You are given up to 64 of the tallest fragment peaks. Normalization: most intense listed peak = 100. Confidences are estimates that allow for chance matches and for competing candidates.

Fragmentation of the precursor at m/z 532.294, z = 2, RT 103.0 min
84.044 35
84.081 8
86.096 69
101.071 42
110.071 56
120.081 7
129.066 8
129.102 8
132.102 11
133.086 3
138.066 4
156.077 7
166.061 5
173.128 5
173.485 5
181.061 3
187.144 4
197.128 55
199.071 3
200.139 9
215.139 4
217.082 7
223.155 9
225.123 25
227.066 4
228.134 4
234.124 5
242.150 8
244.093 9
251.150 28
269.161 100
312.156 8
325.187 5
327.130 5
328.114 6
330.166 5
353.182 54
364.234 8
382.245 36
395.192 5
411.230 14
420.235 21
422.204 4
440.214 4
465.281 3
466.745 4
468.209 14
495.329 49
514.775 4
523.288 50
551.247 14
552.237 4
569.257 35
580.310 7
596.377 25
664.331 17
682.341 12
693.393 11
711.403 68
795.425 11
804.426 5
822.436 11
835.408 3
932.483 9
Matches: {"(pyro)-QLQDTLIHL": "very high"}
Elemental formula: C48H78N12O15; Monoisotopic mass: 1062.5710 Da; Matched intensity: 87%; From protein: mRNA-decapping enzyme 1A (DCP1A, Q9NPI6); Protein positions: 546-554; Species: Homo sapiens; Precursor neutral mass: 1062.573 Da; Residues whose order the peaks leave open: Q1-L2
Assignments: 132.102: y_1; 269.161: y_2; 382.245: y_3; 495.329: y_4; 596.377: y_5; 711.403: y_6; 420.235: y_7++; 225.123: b_2; 353.182: b_3; 468.209: b_4; 569.257: b_5; 682.341: b_6; 795.425: b_7; 932.483: b_8; 466.745: b_8++; 251.150: y_2-H2O; 364.234: y_3-H2O; 693.393: y_6-H2O; 822.436: y_7-NH3; 411.230: y_7-H2O++; 551.247: b_5-H2O; 664.331: b_6-H2O; 84.044: a_1; 197.128: a_2; 325.187: a_3; 440.214: a_4; 523.288: prec-H2O++; 187.144: internal-TL-CO; 199.071: internal-DT-H2O; 215.139: internal-TL; 217.082: internal-DT; 242.150: internal-LQ; 244.093: internal-QD; 312.156: internal-DTL-H2O; 330.166: internal-DTL; 465.281: internal-TLIH; 86.096: imm L/I; 101.071: imm Q; 110.071: imm H

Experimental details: Organism of origin: Homo sapiens. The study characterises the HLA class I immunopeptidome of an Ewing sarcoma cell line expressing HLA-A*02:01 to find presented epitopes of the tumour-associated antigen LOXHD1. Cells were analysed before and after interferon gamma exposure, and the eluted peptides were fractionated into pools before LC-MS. Conditions of this sample: run type: fraction series; strain: SK-N-MC expressing HLA-A*02:01; material: cells; health: Ewing sarcoma; treatment: interferon gamma; dose: 100 IU/mL; time: 24 h; extract: HLA class I peptides (bb7.2 immunoprecipitation); fraction: 6. Was there a digestion step? No, the peptides were measured without protease treatment. Acquisition: HCD on Orbitrap Fusion.